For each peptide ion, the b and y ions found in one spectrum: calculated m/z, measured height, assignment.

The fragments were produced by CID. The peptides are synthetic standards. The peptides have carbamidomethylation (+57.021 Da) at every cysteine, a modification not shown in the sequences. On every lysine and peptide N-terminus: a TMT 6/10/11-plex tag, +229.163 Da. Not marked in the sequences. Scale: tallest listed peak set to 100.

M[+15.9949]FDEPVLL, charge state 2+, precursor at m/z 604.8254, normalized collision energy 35
245.186	24	y2
441.307	24	y4
524.274	8	b2
768.344	32	b4
964.465	100	b6
1077.549	8	b7

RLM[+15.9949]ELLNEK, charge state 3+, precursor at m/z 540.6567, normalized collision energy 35
376.276	50	y1
388.220	25	b4++
444.762	25	b5++
501.304	50	b6++
505.318	25	y2
619.361	100	y3
622.847	25	b8++
732.445	75	y4

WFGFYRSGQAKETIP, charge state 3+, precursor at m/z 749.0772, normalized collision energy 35
416.250	24	b1
543.790	19	b6++
563.318	14	b2
587.306	14	b7++
615.817	10	b8++
620.339	10	b3
658.380	100	y10++
679.846	14	b9++
715.364	14	b10++
767.408	29	b4
813.446	5	y12++
816.503	10	y5
841.957	48	y13++
887.540	10	y6
893.993	10	b11++
915.491	90	y14++
930.471	48	b5
958.515	19	b12++
1009.038	81	b13++
1065.580	29	b14++
1159.652	5	y9